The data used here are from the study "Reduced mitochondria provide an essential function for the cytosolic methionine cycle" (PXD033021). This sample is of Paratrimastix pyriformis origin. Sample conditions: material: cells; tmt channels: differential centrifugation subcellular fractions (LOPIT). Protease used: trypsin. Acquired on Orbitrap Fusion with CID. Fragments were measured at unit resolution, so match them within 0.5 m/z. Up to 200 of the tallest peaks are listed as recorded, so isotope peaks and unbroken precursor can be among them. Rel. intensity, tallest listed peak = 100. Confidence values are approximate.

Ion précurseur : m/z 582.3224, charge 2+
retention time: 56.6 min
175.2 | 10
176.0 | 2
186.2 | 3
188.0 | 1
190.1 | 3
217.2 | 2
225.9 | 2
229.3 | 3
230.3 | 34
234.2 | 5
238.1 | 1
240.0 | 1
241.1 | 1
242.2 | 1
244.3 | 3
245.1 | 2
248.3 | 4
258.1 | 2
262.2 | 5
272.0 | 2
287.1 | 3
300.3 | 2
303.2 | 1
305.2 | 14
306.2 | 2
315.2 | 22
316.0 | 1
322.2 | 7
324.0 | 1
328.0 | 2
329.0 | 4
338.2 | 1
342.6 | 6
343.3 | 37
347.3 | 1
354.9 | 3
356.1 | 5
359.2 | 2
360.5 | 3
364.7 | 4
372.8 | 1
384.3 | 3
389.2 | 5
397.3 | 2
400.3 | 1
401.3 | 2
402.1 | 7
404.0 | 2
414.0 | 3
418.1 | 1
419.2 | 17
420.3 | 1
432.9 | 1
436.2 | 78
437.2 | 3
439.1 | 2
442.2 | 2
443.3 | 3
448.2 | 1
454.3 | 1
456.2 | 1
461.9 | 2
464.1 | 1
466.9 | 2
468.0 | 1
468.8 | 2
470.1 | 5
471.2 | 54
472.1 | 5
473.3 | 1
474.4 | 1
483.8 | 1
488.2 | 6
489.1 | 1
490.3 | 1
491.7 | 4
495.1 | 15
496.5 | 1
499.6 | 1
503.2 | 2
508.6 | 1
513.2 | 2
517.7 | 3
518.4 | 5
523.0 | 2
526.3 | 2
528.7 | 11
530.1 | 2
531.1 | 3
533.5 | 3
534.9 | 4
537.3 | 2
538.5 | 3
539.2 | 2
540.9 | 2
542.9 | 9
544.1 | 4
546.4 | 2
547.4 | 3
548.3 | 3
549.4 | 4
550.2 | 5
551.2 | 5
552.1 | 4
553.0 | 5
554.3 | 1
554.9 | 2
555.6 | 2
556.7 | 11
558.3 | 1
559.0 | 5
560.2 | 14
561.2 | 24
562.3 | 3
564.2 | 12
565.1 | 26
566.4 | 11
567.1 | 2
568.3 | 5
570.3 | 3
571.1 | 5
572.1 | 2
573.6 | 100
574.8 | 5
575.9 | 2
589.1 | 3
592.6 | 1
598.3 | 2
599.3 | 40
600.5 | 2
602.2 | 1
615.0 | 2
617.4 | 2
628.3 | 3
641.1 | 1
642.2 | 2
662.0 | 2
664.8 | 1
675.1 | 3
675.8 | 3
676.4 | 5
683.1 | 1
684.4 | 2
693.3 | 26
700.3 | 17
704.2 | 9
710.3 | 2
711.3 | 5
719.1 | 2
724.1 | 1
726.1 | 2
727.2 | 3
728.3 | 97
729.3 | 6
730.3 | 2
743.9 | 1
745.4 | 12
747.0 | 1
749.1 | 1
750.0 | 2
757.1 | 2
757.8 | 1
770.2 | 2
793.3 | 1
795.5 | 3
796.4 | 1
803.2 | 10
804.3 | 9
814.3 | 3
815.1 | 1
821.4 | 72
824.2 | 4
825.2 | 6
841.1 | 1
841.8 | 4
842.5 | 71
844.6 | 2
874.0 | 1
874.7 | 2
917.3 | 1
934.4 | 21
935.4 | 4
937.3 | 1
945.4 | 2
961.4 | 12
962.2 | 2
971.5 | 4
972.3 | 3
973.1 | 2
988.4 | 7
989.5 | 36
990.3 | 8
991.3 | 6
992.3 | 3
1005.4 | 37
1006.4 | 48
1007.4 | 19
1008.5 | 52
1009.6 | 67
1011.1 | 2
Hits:
  (tmt)-LQQENFR (99%)
Modifications: a TMT 6/10/11-plex tag on the N-terminus
Error: +0.4 ppm
Bonds covered: 6 of 6
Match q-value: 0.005
Measured neutral mass: 1162.630 Da
Order not fixed by the main ion series: none
Fragment matches:
m/z 175.2: y1
m/z 305.2: y2-NH3
m/z 315.2: a1
m/z 322.2: y2
m/z 343.3: b1
m/z 419.2: y3-NH3
m/z 420.3: y3-NH3 iso1
m/z 436.2: y3
m/z 437.2: y3 iso1
m/z 443.3: a2
m/z 471.2: b2
m/z 472.1: b2 iso1
m/z 565.1: y4
m/z 573.6: p-H2O++
m/z 599.3: b3
m/z 693.3: y5
m/z 728.3: b4
m/z 729.3: b4 iso1
m/z 803.2: y6-H2O
m/z 821.4: y6
m/z 842.5: b5
m/z 961.4: a6
m/z 971.5: b6-H2O
m/z 989.5: b6
m/z 990.3: b6 iso1